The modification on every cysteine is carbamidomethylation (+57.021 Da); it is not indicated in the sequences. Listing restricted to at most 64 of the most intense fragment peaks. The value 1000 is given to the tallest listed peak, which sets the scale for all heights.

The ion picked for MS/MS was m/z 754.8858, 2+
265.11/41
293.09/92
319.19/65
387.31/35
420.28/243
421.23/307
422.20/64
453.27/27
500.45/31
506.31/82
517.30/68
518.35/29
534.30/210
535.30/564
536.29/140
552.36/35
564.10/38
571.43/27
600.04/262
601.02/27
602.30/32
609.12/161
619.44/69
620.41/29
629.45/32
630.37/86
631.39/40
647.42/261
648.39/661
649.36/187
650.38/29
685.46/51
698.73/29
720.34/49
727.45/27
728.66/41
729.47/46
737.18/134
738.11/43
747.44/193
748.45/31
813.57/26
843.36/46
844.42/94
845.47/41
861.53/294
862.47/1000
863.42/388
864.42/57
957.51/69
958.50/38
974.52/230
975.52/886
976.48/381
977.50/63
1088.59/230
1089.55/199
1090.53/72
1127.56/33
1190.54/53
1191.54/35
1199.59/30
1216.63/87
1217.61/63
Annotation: y_3 (319.19) | y_4 (420.28) | y_5 (535.30) | y_6 (648.39) | y_7 (747.44) | y_8 (862.47) | y_9 (975.52) | y_10 (1088.59) | y_11 (1216.63) | y_11(2+) (609.12) | b_2 (293.09) | b_3 (421.23) | b_4 (534.30) | b_5 (647.42) | b_7 (861.53) | b_8 (974.52) | b_10 (1190.54) | y_7-H2O (729.47) | y_11-NH3 (1199.59) | y_11-H2O(2+) (600.04) | b_5-H2O (629.45) | a_2 (265.11) | a_4 (506.31) | a_5 (619.44) | b_5-NH3 or y_6-H2O (630.37) | b_7-NH3 or y_8-H2O (844.42) | b_3 M+1 (422.20) | y_5 M+1 (536.29) | y_6 M+1 (649.36) | y_7 M+1 (748.45) | y_8 M+1 (863.42) | y_9 M+1 (976.48) | b_10 M+1 (1191.54) | y_11 M+1 (1217.61)
Assignment: YEQILDVIDTGSR
ID confidence: near certain, 99%
Modifications: none
Molecular formula: C65H105N17O24
Calculated monoisotopic mass: 1507.7518 Da
Mass error: +3.5 ppm
Matched intensity: 84%
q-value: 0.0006
Residues whose order the peaks leave open: Y1-E2, G11-R13

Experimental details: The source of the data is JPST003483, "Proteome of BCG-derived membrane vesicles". Biological source: Mycobacterium tuberculosis variant bovis BCG. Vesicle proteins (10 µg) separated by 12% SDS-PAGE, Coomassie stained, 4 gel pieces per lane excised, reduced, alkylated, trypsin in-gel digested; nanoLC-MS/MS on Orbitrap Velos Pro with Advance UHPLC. Recorded for this sample: strain: BCG; material: membrane vesicles; extract: SDS-PAGE in-gel tryptic digest. Digestion: trypsin. For these measurements the instrument was LTQ Orbitrap Velos Pro. Low-resolution MS/MS; allow 0.5 m/z on fragment masses.